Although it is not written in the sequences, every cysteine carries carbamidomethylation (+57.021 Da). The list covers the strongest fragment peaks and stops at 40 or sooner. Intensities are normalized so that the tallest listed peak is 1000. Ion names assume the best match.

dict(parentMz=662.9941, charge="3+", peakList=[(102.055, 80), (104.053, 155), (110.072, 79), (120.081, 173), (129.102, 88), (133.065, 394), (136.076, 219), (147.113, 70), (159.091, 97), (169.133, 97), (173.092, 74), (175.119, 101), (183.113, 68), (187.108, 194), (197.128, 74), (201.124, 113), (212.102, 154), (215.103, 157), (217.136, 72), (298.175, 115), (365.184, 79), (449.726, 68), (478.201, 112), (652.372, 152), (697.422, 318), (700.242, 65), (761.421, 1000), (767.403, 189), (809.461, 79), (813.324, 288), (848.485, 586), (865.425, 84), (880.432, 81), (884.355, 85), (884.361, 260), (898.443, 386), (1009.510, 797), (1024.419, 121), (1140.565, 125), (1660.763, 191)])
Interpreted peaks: 761.421 -> y(7), 697.422 -> y(7)-CH4SO, 813.324 -> b(7), 884.361 -> b(8), 136.076 -> Y immonium, 104.053 -> M immonium, 1024.419 -> b(10)-H2O, 298.175 -> int. LPS, 201.124 -> y(2)-NH3, 129.102 -> y(1)-H2O, 365.184 -> y(3), 147.113 -> y(1), 700.242 -> b(6)
Call: YAM(+15.99)CSALAASALPSLVM(+15.99)AK 0.90
PTMs: oxidation on M3 and oxidation on M17 | Elemental formula: C85H143N21O27S3 | Monoisotopic mass: 1985.9624 Da | Mass error: -1.0 ppm | Intensity explained: 38% | Bond coverage: 6 of 18 | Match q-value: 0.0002 | Protein's organism: Danio rerio | Neutral mass: 1985.960 Da | Order taken from the database: Y1-A6, A9-L12, P13-V16, M17-A18

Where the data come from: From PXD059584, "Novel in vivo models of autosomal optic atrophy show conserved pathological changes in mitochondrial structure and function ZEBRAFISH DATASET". Sample source (organism): Danio rerio. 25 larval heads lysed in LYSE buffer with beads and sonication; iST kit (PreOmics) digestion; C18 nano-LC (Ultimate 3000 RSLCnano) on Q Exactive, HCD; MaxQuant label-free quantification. Sample details: material: larval heads. Digest: trypsin. The measurements were made on Q Exactive. Processing: isotope clusters collapsed and converted to charge 1; other peaks left as measured.